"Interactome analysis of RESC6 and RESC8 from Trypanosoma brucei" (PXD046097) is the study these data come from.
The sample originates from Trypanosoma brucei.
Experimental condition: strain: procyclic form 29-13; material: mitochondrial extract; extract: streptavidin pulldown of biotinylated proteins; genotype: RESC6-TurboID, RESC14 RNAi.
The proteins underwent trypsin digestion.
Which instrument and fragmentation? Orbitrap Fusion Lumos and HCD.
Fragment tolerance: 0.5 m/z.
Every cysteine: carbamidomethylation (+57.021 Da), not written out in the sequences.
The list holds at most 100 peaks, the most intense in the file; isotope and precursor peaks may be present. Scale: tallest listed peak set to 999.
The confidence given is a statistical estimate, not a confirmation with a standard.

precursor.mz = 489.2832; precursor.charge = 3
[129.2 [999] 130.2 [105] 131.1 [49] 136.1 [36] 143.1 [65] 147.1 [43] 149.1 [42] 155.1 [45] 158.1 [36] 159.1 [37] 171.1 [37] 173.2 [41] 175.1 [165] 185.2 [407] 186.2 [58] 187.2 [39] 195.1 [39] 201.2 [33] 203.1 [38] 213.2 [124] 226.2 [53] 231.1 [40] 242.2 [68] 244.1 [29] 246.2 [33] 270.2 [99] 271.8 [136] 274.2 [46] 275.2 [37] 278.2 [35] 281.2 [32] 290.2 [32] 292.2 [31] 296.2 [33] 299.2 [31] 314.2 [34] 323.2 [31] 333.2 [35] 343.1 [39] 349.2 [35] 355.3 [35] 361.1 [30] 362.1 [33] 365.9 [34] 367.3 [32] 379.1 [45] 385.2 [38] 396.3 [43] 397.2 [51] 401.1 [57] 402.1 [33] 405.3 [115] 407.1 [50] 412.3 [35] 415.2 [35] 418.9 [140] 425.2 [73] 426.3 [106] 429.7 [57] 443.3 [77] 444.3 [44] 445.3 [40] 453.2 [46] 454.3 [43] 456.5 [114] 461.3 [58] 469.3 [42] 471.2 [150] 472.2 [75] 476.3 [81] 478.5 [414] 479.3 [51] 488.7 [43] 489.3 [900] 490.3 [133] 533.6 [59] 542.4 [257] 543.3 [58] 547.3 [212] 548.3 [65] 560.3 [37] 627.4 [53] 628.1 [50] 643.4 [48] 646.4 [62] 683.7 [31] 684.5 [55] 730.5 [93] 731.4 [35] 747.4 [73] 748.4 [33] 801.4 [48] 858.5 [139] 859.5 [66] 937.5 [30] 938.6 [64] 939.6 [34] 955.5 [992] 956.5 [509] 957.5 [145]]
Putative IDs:
- VLGLKPGASTHMVR, probability 0.99
Modifications: none | Matched intensity: 41% | Bonds covered: 12 of 13 | Protein's organism: Trypanosoma brucei | Order not fixed by the main ion series: L4-K5
Fragment annotation:
ion	m/z
y1	175.1
y2	274.2
y3	405.3
y4²⁺	271.8
y5	643.4
y6	730.5
y7	801.4
y8	858.5
y9	955.5
y9²⁺	478.5
y12²⁺	627.4
y12³⁺	418.9
y13³⁺	456.5
b2	213.2
b3	270.2
a2	185.2
a3	242.2
y10²⁺ or y4	542.4
y6 isotope	731.4
y8 isotope	859.5
y9 isotope	956.5